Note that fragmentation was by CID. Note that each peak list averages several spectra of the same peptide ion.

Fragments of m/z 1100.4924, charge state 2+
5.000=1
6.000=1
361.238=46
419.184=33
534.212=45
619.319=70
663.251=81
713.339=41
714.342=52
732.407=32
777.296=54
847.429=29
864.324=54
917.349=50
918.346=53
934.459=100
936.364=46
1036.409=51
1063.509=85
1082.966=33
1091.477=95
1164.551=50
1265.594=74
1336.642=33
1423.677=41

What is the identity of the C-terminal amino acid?
Lysine, symbol K.

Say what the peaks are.
361.238 y3 +TLK, 619.319 y5 +EE, 732.407 y6 +I, 847.429 y7 +D, 934.459 y8 +S, 1063.509 y9 +E, 1164.551 y10 +T, 1265.594 y11 +T, 1336.642 y12 +A, 1423.677 y13 +S, 419.184 b4, 534.212 b5 +D, 663.251 b6 +E, 777.296 b7 +N, 864.324 b8 +S, 1036.409 b10 +AT, 917.349 b9-18, 918.346 b9-17, 1091.477 precursor-18^2

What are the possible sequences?
GDFVDENSATTESDIEETLK (prob. 0.99)

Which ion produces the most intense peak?
m/z 934.459 is y8: the last 8 residues (SDIEETLK), charge 1+.

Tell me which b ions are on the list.
b4, b5, b6, b7, b8 and b10.

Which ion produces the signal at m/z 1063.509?
m/z 1063.509: y9, the last 9 residues (ESDIEETLK), charge 1+.

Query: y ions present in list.
y3, y5, y6, y7, y8, y9, y10, y11, y12 and y13.